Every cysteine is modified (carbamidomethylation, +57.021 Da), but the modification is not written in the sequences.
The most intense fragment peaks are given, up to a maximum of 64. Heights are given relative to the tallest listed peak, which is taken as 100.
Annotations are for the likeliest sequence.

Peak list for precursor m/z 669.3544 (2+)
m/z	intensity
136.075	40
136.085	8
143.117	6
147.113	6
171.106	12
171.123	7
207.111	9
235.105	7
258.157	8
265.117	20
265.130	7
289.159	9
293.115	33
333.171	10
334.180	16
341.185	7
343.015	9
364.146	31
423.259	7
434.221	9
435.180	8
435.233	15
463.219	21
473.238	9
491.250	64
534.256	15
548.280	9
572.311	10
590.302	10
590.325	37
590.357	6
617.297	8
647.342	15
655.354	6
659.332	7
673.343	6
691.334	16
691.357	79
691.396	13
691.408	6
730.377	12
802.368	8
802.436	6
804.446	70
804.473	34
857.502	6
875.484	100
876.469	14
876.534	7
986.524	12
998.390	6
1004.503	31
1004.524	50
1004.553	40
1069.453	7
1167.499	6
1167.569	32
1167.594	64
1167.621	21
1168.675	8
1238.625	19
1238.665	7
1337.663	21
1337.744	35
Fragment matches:
y1 147.113
y3 333.171
y4 434.221
y5 491.250
y6 590.325
y7 691.357
y8 804.446
y9 875.484
y10 1004.524
y11 1167.594
y12 1238.625
b3 334.180
b4 463.219
b5 534.256
b6 647.342
y5-H2O 473.238
y6-H2O 572.311
y7-H2O 673.343
y10-H2O 986.524
b7-H2O 730.377
a2 143.117
int YE-CO 265.117
int YE 293.115
immonium Y 136.075
Best hit: VAYEALTVGTGEK
Estimated probability: 0.99
PTMs: none
Formula: C59H96N14O21
Theoretical neutral mass: 1336.6874 Da
Precursor error: +5.1 ppm
Share of listed intensity explained: 58%
Backbone bonds with an ion: 11 of 12
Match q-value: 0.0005
Measured neutral mass: 1336.694 Da

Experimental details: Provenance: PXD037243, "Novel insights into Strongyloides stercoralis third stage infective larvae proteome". The material is from Strongyloides stercoralis. Conditions of this sample: material: infective third-stage larvae (iL3); time: 3 days agar plate culture; extract: RapiGest SF in TEAB lysate, tryptic digest. Enzymatic digestion was performed using trypsin. The spectra were recorded on TripleTOF 5600.